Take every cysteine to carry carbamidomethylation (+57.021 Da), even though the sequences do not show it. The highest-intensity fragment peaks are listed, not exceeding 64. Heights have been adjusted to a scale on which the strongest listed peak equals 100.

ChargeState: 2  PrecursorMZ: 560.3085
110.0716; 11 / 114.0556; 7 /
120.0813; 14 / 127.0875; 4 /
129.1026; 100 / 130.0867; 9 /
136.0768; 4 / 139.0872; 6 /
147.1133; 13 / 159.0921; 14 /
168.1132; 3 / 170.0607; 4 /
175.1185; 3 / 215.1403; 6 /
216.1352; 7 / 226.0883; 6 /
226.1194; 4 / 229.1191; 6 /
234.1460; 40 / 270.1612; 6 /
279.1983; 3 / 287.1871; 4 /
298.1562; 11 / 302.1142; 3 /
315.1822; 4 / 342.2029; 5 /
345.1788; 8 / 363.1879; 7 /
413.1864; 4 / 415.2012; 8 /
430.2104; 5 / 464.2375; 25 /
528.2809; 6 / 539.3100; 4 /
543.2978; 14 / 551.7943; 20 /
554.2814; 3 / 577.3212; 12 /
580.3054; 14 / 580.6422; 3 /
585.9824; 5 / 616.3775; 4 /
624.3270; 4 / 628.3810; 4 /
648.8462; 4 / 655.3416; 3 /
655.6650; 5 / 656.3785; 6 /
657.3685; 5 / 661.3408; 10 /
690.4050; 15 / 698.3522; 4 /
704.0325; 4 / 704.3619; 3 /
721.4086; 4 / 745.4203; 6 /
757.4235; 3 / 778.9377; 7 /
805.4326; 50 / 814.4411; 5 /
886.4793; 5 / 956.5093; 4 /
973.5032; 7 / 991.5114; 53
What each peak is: y1 +K 147.1133; y2 +S 234.1460; y3 +E 363.1879; y4 +T 464.2375; y5 +I 577.3212; y6 +L 690.4050; y7 +D 805.4326; y8 +W 991.5114; b2 +KW 315.1822; b3 +D 430.2104; b4 +L 543.2978; b5 +I 656.3785; b6 +T 757.4235; b8 +ES 973.5032; y1-H2O 129.1026; y1-NH3 130.0867; y2-H2O 216.1352; y3-H2O 345.1788; b2-NH3 298.1562; b3-NH3 413.1864; a2 287.1871; a5 628.3810; prec-NH3²⁺ 551.7943; int. IT 215.1403; int. DL 229.1191; int. WD 302.1142; int. DLI 342.2029; int. WDL 415.2012; int. WDLI 528.2809; Imm-W 159.0921
Rank 1: KWDLITESK - 99%
Elemental formula: C51H82N12O16
Cleavages seen: 8 of 8
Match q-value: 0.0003
Protein match: Apolipoprotein A-I (LOC110089440, A0A6J0V9J0)
Organism: Pogona vitticeps
Neutral mass: 1118.602 Da
Stretches of unproven order: none

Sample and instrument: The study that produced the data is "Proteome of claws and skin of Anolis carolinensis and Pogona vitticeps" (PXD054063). The study's record names Anolis carolinensis and Pogona vitticeps. Experimental condition: material: back skin. Digestion enzyme: trypsin. Tandem mass spectra were obtained on Orbitrap Exploris 480 by means of HCD fragmentation.